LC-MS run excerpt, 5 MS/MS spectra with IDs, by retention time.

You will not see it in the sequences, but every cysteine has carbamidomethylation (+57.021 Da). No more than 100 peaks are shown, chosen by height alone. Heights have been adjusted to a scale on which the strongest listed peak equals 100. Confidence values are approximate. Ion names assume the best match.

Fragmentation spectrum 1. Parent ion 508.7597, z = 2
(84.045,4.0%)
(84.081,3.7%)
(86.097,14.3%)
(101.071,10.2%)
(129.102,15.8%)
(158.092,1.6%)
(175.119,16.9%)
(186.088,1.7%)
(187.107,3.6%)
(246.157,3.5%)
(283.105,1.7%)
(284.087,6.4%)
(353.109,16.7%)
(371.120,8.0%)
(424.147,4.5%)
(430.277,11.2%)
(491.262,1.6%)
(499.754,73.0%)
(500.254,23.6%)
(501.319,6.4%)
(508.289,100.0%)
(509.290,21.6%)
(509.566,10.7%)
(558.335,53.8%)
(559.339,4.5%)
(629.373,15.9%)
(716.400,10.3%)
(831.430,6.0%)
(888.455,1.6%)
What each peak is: y1 = 175.119, y2 = 246.157, y4 = 430.277, y5 = 501.319, y6 = 558.335, y7 = 629.373, y8 = 716.400, y9 = 831.430, y10 = 888.455, b2 = 186.088, b3-18 = 283.105, b3-17 = 284.087, b4-17 = 371.120, a1 = 101.071, a2 = 158.092, prec-18^2 = 499.754, imm. Q-17 = 84.045, imm. L/I = 86.097, prec-18^2 iso1 = 500.254, y6 iso1 = 559.339
Top hit: QGDSAGAALAR (secure)
Bond coverage: 9 of 10
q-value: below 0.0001
Order not shown by the fragments: A8-L9

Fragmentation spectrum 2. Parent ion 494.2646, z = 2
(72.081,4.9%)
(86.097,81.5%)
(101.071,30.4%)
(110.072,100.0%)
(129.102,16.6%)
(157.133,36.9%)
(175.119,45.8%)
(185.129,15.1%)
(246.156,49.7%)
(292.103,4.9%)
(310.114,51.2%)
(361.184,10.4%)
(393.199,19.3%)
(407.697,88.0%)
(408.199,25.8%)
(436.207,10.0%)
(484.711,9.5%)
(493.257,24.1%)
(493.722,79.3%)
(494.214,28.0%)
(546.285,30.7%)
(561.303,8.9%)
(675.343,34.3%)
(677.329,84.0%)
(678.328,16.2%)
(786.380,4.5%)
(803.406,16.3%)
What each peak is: y1 = 175.119, y2 = 246.156, y3 = 361.184, y5 = 561.303, y6 = 675.343, y7 = 803.406, b2 = 185.129, y7-17 = 786.380, y7-18^2 = 393.199, a2 = 157.133, imm. L/I = 86.097, imm. Q = 101.071
Top hit: LAQNSLDAR (secure)
Bond coverage: 6 of 8
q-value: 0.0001
Order not shown by the fragments: L1-A2, S5-L6

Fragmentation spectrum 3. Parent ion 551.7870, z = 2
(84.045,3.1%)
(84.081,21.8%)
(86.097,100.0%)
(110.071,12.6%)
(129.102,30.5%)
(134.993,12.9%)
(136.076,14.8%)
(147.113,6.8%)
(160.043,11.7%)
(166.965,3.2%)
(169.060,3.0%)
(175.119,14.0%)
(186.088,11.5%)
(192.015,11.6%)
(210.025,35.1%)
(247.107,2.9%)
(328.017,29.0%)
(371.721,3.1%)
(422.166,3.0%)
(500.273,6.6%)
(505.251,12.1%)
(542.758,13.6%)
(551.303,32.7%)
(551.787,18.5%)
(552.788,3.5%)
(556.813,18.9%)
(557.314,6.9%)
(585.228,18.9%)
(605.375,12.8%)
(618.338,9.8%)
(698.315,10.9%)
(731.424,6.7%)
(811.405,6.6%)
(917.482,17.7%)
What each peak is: y1 = 175.119, y4 = 505.251, y5 = 618.338, y6 = 731.424, y8 = 917.482, b2 = 186.088, b2-17 = 169.060, prec^2 = 551.787, imm. E-18 = 84.045, imm. L/I = 86.097
Top hit: GQGELLAQMR (secure)
Bond coverage: 5 of 9
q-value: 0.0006
Order not shown by the fragments: G1-Q2, G3-E4, A7-M9

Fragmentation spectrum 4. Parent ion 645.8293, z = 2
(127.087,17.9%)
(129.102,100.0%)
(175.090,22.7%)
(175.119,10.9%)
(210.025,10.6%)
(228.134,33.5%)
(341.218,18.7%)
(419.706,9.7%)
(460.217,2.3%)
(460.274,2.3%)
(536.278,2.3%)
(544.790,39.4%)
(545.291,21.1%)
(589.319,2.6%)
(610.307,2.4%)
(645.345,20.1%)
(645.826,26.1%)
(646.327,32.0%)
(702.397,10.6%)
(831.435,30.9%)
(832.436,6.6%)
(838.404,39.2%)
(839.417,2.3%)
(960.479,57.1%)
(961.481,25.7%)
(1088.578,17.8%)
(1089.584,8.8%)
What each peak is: y1 = 175.119, y3 = 460.274, y4 = 589.319, y5 = 702.397, y6 = 831.435, y7 = 960.479, y8 = 1088.578, y8^2 = 544.790, y9^2 = 610.307, b4 = 460.217, y8-17^2 = 536.278, a2 = 175.090, prec^2 = 645.826, y8^2 iso1 = 545.291, prec^2 iso1 = 646.327, y6 iso1 = 832.436, y7 iso1 = 961.481, y8 iso1 = 1089.584
Top hit: AMKEELEWVR (secure)
Bond coverage: 8 of 9
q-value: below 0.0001
Order not shown by the fragments: W8-V9

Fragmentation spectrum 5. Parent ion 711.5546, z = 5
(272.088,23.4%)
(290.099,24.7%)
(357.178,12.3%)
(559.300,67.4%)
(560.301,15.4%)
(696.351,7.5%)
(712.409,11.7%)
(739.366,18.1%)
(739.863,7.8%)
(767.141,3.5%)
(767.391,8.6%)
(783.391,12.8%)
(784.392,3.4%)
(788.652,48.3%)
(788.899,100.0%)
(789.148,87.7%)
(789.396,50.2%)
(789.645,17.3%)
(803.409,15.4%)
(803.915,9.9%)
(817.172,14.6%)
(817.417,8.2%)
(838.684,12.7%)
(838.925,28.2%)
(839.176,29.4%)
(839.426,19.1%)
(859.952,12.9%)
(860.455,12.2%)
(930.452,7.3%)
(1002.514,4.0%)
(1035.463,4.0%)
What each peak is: y4 = 559.300, y5 = 696.351, y6 = 783.391, y7 = 930.452, y12^2 = 739.366, y13^2 = 803.409, y14^2 = 859.952, y17^2 = 1002.514, b3 = 290.099, b3-18 = 272.088, y4 iso1 = 560.301, y12^2 iso1 = 739.863, y6 iso1 = 784.392, y13^2 iso1 = 803.915, y14^2 iso1 = 860.455
Top hit: SDSISFRPMTEADLDAVLKIEYAAFSHPWTR (probable)
Bond coverage: 9 of 30
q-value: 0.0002
Order not shown by the fragments: S1-S3, I4-L14, D15-V17, I20-A24, P28-R31

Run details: The sample originates from Pseudomonas putida KT2440. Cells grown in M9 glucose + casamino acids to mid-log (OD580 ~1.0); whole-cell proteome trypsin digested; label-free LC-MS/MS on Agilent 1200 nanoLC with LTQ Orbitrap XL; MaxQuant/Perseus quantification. Experimental condition: strain: PaW85 (KT2440 isogenic); material: whole cells; genotype: rluA deletion; medium: M9 glucose + casamino acids; time: mid-log phase. Protein cleavage by trypsin. The data come from LTQ Orbitrap XL.